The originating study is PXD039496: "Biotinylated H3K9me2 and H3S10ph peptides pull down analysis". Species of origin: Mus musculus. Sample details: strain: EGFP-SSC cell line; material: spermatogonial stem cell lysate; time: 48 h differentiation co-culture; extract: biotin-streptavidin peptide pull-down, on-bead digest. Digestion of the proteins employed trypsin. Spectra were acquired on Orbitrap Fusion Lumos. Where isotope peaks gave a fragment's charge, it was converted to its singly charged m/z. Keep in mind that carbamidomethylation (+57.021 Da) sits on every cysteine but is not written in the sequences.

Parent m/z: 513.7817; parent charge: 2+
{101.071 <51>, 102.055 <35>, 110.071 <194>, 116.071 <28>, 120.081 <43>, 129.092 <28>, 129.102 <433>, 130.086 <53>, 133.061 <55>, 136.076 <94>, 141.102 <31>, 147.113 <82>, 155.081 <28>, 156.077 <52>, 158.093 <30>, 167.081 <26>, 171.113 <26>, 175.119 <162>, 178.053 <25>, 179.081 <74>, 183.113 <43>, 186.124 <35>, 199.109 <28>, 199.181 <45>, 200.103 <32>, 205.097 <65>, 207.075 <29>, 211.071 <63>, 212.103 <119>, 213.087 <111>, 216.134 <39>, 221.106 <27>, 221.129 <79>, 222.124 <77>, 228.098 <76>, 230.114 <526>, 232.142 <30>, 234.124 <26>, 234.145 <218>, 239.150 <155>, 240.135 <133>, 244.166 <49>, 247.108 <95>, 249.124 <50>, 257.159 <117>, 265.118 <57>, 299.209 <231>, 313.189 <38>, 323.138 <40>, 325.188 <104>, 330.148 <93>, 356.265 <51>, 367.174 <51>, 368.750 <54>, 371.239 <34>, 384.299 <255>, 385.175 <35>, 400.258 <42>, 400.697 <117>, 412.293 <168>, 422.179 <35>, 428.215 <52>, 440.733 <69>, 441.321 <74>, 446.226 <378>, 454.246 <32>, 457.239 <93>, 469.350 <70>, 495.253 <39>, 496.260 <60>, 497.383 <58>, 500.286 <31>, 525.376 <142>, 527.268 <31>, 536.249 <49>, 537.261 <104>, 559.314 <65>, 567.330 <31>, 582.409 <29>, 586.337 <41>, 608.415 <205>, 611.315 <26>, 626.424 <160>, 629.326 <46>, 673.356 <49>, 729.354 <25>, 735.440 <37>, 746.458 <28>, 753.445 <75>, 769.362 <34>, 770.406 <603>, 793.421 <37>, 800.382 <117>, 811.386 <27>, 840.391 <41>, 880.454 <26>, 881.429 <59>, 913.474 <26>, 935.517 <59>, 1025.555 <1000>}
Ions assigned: {"y1": 147.113, "y2": 234.145, "y4": 446.226, "y5": 559.314, "y6": 673.356, "y7": 770.406, "b2": 257.159, "b7": 793.421, "b8": 880.454, "b8^2": 440.733, "y1-18": 129.102, "y1-17": 130.086, "y2-18": 216.134, "y4-18": 428.215, "b2-18": 239.150, "b2-17": 240.135, "internal PNL": 325.188, "immonium Q": 101.071}
Shortlist:
  KQPNLPDSK [confident, 99%]
Modifications: none
Molecular formula: C44H75N13O15
Calculated monoisotopic mass: 1025.5506 Da
From protein: ATPase family gene 2 protein homolog A (Afg2a, Q3UMC0)
Residues: 582-590
Observed mass: 1025.549 Da
Residues whose order the peaks leave open: K1-Q2, P6-D7